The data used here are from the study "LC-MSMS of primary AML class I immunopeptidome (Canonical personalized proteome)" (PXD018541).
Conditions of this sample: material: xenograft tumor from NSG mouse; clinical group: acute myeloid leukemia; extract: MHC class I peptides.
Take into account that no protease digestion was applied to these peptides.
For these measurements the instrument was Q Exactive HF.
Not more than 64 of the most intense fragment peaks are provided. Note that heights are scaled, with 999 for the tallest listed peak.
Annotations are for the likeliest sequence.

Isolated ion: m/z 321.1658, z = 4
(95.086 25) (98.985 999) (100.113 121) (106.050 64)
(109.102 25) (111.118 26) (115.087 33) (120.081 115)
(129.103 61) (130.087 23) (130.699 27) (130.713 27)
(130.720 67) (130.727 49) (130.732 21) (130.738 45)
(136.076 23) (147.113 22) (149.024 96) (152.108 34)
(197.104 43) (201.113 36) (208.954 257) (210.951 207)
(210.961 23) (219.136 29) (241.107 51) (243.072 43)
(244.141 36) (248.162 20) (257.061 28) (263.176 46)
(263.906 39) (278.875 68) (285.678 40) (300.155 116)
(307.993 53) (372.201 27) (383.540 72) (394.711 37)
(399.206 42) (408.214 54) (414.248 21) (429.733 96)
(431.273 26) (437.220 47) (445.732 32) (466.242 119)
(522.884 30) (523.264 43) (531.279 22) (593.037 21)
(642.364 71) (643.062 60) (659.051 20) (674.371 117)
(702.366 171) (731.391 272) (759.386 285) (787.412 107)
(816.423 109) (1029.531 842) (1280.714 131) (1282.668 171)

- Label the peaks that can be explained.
  b11 1029.531
b8 759.386
a8 731.391
b7 702.366
y4 466.242
a7 674.371
F immonium 120.081
y1 106.050
b10 2+ 437.220
y5 523.264

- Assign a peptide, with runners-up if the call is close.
  1. STRRSGGGGGRFS [very high, 99%]

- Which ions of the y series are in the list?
  y1, y4 and y5.

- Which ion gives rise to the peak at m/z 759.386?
  The peak at m/z 759.386 is assigned to b8, which represents the first 8 residues (STRRSGGG), charge 1+.

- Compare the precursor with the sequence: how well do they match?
  Using the theoretical m/z of 321.1656, one obtains an error of +0.5 ppm.

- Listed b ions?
  b7, b8, b10 and b11.